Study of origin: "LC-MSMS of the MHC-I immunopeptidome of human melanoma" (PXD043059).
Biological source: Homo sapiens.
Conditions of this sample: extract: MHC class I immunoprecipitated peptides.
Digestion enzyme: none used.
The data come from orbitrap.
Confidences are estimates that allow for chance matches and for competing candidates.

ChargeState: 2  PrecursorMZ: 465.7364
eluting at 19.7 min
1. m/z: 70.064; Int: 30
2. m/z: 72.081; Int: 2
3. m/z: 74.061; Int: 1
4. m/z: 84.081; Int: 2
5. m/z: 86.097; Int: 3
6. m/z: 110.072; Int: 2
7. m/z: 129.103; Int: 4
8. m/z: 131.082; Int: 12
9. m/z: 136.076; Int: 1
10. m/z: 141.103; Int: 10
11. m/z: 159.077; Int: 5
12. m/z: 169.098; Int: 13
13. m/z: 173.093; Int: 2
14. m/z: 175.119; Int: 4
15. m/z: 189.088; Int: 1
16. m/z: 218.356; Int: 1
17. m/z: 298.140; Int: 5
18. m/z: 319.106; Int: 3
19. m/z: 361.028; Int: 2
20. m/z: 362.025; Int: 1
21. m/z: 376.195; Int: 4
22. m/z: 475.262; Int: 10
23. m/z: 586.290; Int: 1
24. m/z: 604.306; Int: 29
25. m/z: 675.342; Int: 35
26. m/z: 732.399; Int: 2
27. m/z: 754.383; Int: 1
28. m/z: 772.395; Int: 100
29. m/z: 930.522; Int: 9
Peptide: SAPAEVNSR
Est. probability: 0.99
PTMs: none; Elemental formula: C37H63N13O15; Calculated monoisotopic mass: 929.4567 Da; Share of listed intensity explained: 88%; Bonds covered: 6 of 8; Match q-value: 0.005; Precursor neutral mass: 929.458 Da; Order not shown by the fragments: S1-A2, N7-S8
Peak assignments:
1. m/z: 70.064; Int: 30 imm P
2. m/z: 72.081; Int: 2 imm V
3. m/z: 74.061; Int: 1 n/a
4. m/z: 84.081; Int: 2 n/a
5. m/z: 86.097; Int: 3 n/a
6. m/z: 110.072; Int: 2 n/a
7. m/z: 129.103; Int: 4 n/a
8. m/z: 131.082; Int: 12 a2
9. m/z: 136.076; Int: 1 n/a
10. m/z: 141.103; Int: 10 int(AP-CO)
11. m/z: 159.077; Int: 5 b2
12. m/z: 169.098; Int: 13 int(AP)
13. m/z: 173.093; Int: 2 n/a
14. m/z: 175.119; Int: 4 y1
15. m/z: 189.088; Int: 1 n/a
16. m/z: 218.356; Int: 1 n/a
17. m/z: 298.140; Int: 5 int(PAE)
18. m/z: 319.106; Int: 3 n/a
19. m/z: 361.028; Int: 2 n/a
20. m/z: 362.025; Int: 1 n/a
21. m/z: 376.195; Int: 4 y3
22. m/z: 475.262; Int: 10 y4
23. m/z: 586.290; Int: 1 y5-H2O
24. m/z: 604.306; Int: 29 y5
25. m/z: 675.342; Int: 35 y6
26. m/z: 732.399; Int: 2 n/a
27. m/z: 754.383; Int: 1 y7-H2O
28. m/z: 772.395; Int: 100 y7
29. m/z: 930.522; Int: 9 n/a